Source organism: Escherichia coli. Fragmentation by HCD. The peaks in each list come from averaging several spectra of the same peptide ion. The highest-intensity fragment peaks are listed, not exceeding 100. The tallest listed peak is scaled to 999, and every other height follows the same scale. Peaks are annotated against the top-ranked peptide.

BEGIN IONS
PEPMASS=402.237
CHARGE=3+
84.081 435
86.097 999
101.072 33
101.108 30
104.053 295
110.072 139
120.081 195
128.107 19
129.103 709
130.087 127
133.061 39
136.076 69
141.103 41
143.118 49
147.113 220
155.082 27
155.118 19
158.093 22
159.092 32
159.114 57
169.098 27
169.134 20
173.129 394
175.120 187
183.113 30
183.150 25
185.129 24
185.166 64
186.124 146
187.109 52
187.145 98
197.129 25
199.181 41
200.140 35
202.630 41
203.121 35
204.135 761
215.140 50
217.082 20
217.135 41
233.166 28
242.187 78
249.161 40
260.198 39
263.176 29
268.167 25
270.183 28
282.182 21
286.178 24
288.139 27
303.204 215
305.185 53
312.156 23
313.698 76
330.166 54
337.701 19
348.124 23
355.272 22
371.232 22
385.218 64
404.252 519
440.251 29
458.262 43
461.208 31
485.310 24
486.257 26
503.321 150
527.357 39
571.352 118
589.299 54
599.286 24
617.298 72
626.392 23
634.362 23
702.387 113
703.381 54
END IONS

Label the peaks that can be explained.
{"86.10": "L/I immonium", "204.14": "y2", "129.10": "y1-H2O", "404.25": "y4", "84.08": "K-NH3 immonium", "104.05": "M immonium", "147.11": "y1", "303.20": "y3", "503.32": "y5", "186.12": "y2-H2O", "130.09": "y1-NH3", "571.35": "b5", "702.39": "b6", "187.15": "int LT-CO", "242.19": "b2", "330.17": "int LTD", "703.38": "b6 iso1", "187.11": "y2-NH3", "215.14": "int LT", "458.26": "int KLTD", "202.63": "y4^2+", "461.21": "int LTDM", "101.11": "K immonium", "197.13": "int LT-H2O", "485.31": "y5-H2O", "286.18": "b5^2+", "634.36": "y6", "348.12": "int TDM", "312.16": "int LTD-H2O", "355.27": "b3", "217.08": "int TD", "169.13": "b3-H2O^2+"}

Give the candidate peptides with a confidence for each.
IKLTDMVTVGK [99%]